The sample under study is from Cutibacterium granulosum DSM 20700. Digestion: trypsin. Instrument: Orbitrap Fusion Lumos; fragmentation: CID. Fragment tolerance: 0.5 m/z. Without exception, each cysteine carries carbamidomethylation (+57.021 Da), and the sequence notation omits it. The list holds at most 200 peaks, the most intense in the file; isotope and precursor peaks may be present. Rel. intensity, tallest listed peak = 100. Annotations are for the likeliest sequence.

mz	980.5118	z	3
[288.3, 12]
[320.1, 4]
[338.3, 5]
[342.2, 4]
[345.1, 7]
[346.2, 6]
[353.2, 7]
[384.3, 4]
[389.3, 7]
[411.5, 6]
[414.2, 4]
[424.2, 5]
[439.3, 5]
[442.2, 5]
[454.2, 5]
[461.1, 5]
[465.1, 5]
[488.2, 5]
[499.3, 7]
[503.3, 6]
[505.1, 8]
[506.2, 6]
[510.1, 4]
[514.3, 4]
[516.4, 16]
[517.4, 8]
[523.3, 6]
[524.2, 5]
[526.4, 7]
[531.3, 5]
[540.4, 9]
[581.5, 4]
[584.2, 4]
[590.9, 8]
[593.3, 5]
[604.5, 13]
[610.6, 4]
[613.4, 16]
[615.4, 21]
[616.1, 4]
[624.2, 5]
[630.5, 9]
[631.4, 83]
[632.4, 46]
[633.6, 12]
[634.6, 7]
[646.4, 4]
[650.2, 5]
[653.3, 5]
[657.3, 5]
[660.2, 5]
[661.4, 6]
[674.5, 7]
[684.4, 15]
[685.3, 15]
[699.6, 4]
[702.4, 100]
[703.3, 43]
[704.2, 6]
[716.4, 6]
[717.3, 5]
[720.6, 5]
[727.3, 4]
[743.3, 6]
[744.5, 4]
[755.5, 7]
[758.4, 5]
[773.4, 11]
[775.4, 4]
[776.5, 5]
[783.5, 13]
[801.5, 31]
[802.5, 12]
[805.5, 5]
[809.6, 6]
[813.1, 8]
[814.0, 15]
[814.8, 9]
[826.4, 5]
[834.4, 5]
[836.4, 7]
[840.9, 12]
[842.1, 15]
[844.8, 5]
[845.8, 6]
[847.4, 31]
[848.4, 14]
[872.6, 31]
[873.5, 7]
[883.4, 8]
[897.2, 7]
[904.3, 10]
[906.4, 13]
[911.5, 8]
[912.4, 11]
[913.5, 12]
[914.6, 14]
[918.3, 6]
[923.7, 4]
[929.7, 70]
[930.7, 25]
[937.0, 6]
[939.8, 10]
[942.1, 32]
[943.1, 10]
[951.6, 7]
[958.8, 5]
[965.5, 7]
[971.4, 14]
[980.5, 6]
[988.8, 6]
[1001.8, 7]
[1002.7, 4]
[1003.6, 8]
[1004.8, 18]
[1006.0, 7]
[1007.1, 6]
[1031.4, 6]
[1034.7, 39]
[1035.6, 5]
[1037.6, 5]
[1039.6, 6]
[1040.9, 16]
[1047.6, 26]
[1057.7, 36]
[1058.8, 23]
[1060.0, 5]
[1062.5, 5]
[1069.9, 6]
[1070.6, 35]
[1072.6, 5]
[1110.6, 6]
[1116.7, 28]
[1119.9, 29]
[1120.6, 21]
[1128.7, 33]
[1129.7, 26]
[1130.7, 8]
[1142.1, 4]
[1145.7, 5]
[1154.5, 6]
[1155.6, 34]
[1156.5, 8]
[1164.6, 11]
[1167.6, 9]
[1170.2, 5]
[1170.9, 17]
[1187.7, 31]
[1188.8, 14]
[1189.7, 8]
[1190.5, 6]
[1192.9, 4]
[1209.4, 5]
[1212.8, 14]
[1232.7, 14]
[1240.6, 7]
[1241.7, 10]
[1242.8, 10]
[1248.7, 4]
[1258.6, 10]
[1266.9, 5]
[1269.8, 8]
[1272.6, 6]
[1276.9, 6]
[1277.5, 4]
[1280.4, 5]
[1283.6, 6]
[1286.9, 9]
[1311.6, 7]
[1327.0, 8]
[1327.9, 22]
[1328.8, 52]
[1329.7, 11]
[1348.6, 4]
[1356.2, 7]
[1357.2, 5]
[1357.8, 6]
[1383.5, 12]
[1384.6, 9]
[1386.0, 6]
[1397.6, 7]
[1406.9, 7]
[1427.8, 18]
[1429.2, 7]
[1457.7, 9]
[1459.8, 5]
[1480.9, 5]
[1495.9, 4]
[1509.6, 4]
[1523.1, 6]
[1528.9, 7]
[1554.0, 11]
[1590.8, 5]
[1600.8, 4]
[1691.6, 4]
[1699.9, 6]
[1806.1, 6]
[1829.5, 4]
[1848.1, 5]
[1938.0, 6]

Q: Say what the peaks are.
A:
y2 288.3
y4 516.4
y5 631.4
y6 702.4
y7 801.5
y8 872.6
y9 929.7
y10 1057.7
y11 1128.7
y12 1241.7
y17++ 842.1
b6 716.4
b7 847.4
b18++ 942.1
b20++ 1034.7
b22++ 1119.9
b23++ 1155.6
b24++ 1212.8
b27++ 1383.5
y5-H2O 613.4
y6-H2O 684.4
a13 1427.8
y7-H2O or y16-H2O++ 783.5
y18++ or b17++ 906.4
y6 13C 703.3
y7 13C 802.5
b7 13C 848.4
y8 13C 873.5
y9 13C 930.7
y10 13C 1058.8

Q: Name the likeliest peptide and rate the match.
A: YVQNPNMPANQVVATALAQGAVADEVLR
Confidence: 0.99

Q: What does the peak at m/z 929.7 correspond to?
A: The annotation at m/z 929.7 is y9, which stands for the last 9 residues (GAVADEVLR), charge 1+.

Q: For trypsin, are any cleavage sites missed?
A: No.

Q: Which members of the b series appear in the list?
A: b6, b7, b18, b20, b22, b23, b24 and b27.